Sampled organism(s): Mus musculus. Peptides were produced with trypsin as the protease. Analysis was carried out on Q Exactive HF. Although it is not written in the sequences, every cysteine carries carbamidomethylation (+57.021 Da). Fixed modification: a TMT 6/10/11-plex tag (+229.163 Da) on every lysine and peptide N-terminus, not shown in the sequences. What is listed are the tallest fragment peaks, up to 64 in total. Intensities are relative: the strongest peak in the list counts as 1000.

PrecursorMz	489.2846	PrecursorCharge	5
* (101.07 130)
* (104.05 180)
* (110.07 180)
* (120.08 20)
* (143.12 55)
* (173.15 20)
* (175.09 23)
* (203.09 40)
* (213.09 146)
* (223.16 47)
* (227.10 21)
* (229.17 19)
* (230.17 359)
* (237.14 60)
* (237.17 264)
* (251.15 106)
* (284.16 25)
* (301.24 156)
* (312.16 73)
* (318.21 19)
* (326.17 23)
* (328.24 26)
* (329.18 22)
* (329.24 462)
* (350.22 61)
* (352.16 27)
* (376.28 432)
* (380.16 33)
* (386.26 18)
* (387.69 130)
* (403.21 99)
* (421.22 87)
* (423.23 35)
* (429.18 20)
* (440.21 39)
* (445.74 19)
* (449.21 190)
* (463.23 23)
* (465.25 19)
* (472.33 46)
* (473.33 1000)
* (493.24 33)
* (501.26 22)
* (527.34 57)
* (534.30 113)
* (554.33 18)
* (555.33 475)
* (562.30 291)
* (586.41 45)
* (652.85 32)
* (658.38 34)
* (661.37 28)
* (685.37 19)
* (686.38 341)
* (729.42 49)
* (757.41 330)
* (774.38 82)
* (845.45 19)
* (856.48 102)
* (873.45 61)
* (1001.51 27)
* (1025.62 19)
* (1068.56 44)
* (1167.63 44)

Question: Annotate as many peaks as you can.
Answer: imm. Q = 101.07; imm. M = 104.05; imm. H = 110.07; internal-MA-CO = 175.09; internal-MA = 203.09; internal-PD = 213.09; internal-HL-CO = 223.16; internal-PE = 227.10; intact tag = 230.17; internal-VH = 237.14; y_2 2+ = 237.17; internal-HL = 251.15; a_1 = 301.24; internal-VPD = 312.16; internal-LPD = 326.17; b_1 = 329.24; internal-VHL = 350.22; internal-DVH = 352.16; y_1 = 376.28; internal-PEMA = 429.18; internal-PDVQ = 440.21; internal-PDVH = 449.21; internal-HLPD = 463.23; internal-DVHL = 465.25; y_2 = 473.33; a_3 = 527.34; b_3 = 555.33; internal-PDVHL = 562.30; y_3 = 586.41; b_10 2+ = 652.85; a_4 = 658.38; b_4 = 686.38; a_5 = 729.42; b_5 = 757.41; b_6 = 856.48; y_7 = 1025.62; b_8 = 1068.56; b_9 = 1167.63

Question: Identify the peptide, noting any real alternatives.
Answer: VPEMAVPDVHLPDVQLPK
Probability: 99%

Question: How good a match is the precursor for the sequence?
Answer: By calculation the m/z is 489.2824, which means an error of +4.4 ppm.

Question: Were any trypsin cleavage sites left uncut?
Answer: There are none.